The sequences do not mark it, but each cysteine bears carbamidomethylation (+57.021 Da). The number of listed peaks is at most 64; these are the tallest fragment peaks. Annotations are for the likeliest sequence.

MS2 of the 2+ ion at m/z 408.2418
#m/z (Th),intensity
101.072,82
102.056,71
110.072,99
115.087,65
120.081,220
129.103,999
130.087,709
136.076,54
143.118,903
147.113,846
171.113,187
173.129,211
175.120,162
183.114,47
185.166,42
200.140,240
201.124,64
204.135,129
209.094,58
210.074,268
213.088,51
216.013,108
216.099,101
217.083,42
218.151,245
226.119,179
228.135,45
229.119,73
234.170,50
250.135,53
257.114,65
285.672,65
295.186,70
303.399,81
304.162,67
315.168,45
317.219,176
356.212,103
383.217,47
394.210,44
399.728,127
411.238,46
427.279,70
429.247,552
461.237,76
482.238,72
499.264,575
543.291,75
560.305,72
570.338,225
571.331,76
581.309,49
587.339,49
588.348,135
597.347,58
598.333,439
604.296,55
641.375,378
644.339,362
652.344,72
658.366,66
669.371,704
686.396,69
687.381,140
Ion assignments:
  147.113 y1
  218.151 y2
  317.219 y3
  588.348 y5
  228.135 b2
  499.264 b4
  250.135 b4 2+
  598.333 b5
  669.371 b6
  129.103 y1-H2O
  130.087 y1-NH3
  201.124 y2-NH3
  570.338 y5-H2O
  285.672 y5-H2O 2+
  482.238 b4-NH3
  581.309 b5-NH3
  652.344 b6-NH3
  200.140 a2
  641.375 a6
  399.728 parent-NH3 2+
  143.118 int. VA-CO
  171.113 int. VA
Sequences that fit: {"NIRDVAK": 0.98}
PTMs: none
Chemical formula: C34H62N12O11
Monoisotopic mass: 814.4661 Da
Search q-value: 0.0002

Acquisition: The analysed material came from Drosophila melanogaster. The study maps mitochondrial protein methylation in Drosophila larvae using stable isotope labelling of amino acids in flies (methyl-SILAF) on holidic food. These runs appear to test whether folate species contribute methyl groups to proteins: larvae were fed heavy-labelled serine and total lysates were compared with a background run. The protease here was trypsin. Fragmentation type: HCD.